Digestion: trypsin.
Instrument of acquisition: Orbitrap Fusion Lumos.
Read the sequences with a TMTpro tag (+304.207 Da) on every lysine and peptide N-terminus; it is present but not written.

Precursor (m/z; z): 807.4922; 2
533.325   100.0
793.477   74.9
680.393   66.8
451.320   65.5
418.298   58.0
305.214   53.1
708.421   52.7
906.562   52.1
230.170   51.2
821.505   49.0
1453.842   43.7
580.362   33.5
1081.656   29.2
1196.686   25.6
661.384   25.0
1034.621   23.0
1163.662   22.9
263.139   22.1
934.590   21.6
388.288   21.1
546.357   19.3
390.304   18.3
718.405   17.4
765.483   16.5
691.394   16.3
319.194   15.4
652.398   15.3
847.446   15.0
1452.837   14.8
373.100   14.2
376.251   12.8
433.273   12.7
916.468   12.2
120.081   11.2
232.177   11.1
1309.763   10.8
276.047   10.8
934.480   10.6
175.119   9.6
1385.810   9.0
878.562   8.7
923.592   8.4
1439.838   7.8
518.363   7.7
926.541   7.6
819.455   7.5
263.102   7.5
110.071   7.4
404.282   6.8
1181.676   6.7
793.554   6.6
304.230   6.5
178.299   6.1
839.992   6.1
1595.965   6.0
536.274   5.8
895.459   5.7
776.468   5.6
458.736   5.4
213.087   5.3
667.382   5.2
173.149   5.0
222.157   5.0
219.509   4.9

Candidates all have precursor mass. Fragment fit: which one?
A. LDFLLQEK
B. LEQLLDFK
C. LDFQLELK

A (LDFLLQEK). For the b and y ions, the match counts are 14 for A, 4 for B and 8 for C.

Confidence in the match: high
Assignments: 451.320 y1; 580.362 y2; 708.421 y3; 821.505 y4; 934.590 y5; 1081.656 y6; 1196.686 y7; 418.298 b1; 533.325 b2; 680.393 b3; 793.477 b4; 906.562 b5; 1034.621 b6; 1163.662 b7; 691.394 y3-NH3; 390.304 a1; 652.398 a3; 765.483 a4; 878.562 a5; 263.102 int(DF); 120.081 F immonium; 305.214 whole tag